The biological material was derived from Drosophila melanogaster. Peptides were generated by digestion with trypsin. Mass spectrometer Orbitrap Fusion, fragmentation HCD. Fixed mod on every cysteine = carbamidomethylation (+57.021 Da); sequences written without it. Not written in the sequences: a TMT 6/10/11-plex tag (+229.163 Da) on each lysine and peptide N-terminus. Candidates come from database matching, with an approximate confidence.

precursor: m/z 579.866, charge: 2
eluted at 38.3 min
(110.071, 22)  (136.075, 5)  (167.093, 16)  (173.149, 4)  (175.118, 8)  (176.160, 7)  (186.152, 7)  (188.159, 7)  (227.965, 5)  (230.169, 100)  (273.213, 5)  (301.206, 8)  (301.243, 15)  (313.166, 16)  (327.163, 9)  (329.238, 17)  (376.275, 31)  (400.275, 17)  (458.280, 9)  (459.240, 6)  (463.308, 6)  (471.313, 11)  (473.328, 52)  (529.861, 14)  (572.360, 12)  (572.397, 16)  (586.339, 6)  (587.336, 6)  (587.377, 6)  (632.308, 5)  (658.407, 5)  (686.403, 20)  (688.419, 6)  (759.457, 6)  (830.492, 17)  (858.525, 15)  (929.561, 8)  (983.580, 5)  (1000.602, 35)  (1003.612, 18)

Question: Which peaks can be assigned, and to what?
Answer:
376.275,y1
473.328,y2
688.419,y4
759.457,y5
830.492,y6
329.238,b1
400.275,b2
471.313,b3
572.360,b4
686.403,b5
301.243,a1
658.407,a5
230.169,intact tag

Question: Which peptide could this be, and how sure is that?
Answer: VAATNPK
Probability: 0.99